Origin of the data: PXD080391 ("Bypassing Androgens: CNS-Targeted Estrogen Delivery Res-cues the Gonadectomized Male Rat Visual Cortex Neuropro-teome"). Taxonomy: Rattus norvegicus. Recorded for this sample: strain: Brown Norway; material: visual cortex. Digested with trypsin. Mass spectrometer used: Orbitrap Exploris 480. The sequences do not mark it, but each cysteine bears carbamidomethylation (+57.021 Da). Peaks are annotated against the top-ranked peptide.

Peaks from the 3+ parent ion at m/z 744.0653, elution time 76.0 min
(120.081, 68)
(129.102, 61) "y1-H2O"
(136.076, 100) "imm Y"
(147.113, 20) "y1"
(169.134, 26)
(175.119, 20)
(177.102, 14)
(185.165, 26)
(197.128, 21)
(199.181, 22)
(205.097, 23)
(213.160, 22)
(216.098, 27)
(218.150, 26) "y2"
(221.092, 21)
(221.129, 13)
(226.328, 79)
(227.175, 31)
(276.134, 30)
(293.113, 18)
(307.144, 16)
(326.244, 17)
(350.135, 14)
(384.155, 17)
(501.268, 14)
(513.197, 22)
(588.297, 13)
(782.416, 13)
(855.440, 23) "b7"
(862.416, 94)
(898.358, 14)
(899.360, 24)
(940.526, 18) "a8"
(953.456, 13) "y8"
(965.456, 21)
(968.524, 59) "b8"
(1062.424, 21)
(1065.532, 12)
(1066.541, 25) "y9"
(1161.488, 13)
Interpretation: MDELRPLIPVLEEYKADAK
Posterior probability: 0.90
Modifications: none
Calculated monoisotopic mass: 2229.1715 Da
Explained intensity: 31%
Bonds covered: 6 of 18
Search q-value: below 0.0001